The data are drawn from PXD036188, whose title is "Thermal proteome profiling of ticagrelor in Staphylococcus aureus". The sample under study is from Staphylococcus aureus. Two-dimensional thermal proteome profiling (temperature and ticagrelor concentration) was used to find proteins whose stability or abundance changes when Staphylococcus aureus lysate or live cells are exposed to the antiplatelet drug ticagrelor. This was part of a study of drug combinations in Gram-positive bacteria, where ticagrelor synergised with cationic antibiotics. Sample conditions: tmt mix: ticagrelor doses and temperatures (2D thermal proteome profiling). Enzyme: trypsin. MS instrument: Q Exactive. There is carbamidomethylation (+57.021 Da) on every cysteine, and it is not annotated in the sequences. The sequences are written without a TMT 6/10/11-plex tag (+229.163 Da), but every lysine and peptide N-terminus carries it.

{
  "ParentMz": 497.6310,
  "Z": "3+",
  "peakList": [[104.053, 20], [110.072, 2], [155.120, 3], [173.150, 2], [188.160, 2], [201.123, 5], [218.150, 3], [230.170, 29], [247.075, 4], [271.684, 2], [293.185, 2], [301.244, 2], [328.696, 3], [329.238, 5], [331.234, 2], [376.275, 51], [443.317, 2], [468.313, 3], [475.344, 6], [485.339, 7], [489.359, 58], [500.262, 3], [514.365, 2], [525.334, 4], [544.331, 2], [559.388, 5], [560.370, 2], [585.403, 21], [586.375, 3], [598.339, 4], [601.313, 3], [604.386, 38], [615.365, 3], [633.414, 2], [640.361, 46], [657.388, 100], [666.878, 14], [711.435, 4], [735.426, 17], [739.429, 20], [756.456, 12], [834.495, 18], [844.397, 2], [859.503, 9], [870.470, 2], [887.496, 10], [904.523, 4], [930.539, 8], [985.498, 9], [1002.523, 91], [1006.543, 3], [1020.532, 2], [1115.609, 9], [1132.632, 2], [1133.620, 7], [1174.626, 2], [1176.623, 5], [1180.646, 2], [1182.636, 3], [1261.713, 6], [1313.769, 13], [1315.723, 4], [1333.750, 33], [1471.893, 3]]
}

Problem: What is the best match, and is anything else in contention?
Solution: VRGDVMDLK (confidence 99%)

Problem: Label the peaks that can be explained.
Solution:
104.053 imm M
230.170 cleaved tag
247.075 int. MD
271.684 b3²⁺
301.244 a1
329.238 b1
376.275 y1
468.313 b2-NH3
485.339 b2
489.359 y2
514.365 a3
525.334 b3-NH3
586.375 y3-H2O
604.386 y3
640.361 b4-NH3
657.388 b4
735.426 y4
739.429 b5-NH3
756.456 b5
834.495 y5
859.503 a6
870.470 b6-NH3
887.496 b6
985.498 b7-NH3
1002.523 b7
1006.543 y7
1115.609 b8